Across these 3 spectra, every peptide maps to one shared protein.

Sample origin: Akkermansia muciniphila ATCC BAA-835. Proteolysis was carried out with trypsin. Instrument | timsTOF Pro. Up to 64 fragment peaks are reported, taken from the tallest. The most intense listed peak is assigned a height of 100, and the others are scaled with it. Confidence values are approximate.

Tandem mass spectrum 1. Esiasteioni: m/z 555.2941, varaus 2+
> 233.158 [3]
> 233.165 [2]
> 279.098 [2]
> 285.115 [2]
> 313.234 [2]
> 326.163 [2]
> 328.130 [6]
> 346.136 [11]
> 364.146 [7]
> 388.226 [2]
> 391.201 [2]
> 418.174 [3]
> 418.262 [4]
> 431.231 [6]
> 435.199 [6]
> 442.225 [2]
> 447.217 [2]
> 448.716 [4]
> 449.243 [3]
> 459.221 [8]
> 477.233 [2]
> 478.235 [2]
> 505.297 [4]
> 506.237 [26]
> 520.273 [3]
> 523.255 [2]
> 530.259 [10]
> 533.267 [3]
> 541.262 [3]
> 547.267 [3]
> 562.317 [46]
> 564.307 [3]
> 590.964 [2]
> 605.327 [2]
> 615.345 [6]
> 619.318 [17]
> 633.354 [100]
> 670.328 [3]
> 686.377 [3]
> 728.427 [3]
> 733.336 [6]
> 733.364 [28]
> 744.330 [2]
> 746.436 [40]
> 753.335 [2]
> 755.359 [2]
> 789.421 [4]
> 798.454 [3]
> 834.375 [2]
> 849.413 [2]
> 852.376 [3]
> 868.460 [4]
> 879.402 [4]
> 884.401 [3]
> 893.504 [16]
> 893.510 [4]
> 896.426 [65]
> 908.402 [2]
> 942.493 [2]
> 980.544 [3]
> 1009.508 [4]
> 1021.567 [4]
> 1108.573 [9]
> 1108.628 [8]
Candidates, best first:
1. ESFLAGSGTLK, probability 0.99
Peak annotations: 346.14 b3-H2O | 364.15 b3 | 418.26 y4 | 459.22 b4-H2O | 477.23 b4 | 505.30 y5 | 530.26 b5-H2O | 562.32 y6 | 615.35 y7-H2O | 633.35 y7 | 728.43 y8-H2O | 746.44 y8 | 893.51 y9 | 980.54 y10
Likely co-fragmented peptide: TIYNIAMER, 2+, precursor 555.78. Ions: 435.20 y3 | 506.24 y4 | 605.33 b5 | 619.32 y5 | 733.36 y6 | 896.43 y7 | 1009.51 y8

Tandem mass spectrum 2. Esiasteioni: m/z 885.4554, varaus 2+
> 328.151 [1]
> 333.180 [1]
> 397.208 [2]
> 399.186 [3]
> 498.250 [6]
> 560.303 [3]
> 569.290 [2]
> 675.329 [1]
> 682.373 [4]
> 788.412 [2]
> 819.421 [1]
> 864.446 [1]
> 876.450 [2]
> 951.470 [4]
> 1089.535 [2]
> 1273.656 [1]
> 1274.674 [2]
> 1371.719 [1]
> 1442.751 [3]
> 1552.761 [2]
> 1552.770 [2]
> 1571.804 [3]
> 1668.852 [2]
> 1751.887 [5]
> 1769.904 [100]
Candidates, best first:
1. TPEAVALHYIDNLDAK, probability 0.99
Peak annotations: 328.15 b3 | 333.18 y3 | 397.21 internal PEAV | 399.19 b4 | 498.25 b5 | 560.30 y5 | 569.29 b6 | 675.33 y6 | 682.37 b7 | 788.41 y7 | 819.42 b8 | 876.45 p-H2O++ | 951.47 y8 | 1371.72 y12 | 1442.75 y13 | 1552.76 b14 | 1571.80 y14 | 1668.85 y15 | 1769.90 p

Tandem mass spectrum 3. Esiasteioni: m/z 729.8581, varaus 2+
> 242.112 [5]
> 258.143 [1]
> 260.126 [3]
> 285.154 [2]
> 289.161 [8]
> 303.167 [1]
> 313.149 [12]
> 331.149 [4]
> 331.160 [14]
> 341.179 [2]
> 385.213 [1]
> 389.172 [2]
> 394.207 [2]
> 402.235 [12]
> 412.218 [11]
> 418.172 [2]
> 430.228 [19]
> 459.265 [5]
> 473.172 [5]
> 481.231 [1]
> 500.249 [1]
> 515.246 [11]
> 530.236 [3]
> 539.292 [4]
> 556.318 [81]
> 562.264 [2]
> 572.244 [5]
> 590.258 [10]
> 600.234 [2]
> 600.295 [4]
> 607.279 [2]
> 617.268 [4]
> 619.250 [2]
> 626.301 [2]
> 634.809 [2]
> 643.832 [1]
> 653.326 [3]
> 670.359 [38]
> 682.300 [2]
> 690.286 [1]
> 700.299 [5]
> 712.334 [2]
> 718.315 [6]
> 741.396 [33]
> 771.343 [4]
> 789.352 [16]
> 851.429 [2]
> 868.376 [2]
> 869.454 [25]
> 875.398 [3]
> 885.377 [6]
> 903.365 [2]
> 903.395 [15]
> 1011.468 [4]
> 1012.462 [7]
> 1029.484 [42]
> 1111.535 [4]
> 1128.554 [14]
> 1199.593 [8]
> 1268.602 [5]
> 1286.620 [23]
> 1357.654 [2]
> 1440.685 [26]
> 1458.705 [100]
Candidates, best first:
1. TASAVC(+57.02)QANPGLNR, probability 0.99
Peak annotations: 242.11 b3-H2O | 258.14 internal SAV | 260.13 b3 | 285.15 internal GLN | 289.16 y2 | 303.17 a4 | 313.15 b4-H2O | 331.16 b4 | 402.24 a5 | 412.22 b5-H2O | 418.17 internal SAVC(+57.02) | 430.23 b5 | 459.27 y4 | 515.25 y9++ | 539.29 y5-NH3 | 556.32 y5 | 562.26 a6 | 572.24 b6-H2O | 590.26 b6 | 600.30 y11++ | 634.81 y12-H2O++ | 670.36 y6 | 700.30 b7-H2O | 718.32 b7 | 741.40 y7 | 771.34 b8-H2O | 789.35 b8 | 869.45 y8 | 875.40 a9 | 885.38 b9-H2O | 903.40 b9 | 1012.46 y9-NH3 | 1029.48 y9 | 1111.54 y10-NH3 | 1128.55 y10 | 1199.59 y11 | 1268.60 y12-H2O | 1286.62 y12 | 1357.65 y13 | 1458.71 p

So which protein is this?
Metal dependent phosphohydrolase (Amuc_0847, B2UQE5).

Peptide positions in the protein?
ESFLAGSGTLK (107-117), TASAVCQANPGLNR (181-194), TPEAVALHYIDNLDAK (291-306).

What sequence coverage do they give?
The sequence coverage is 41 of 354 residues, equal to 12%.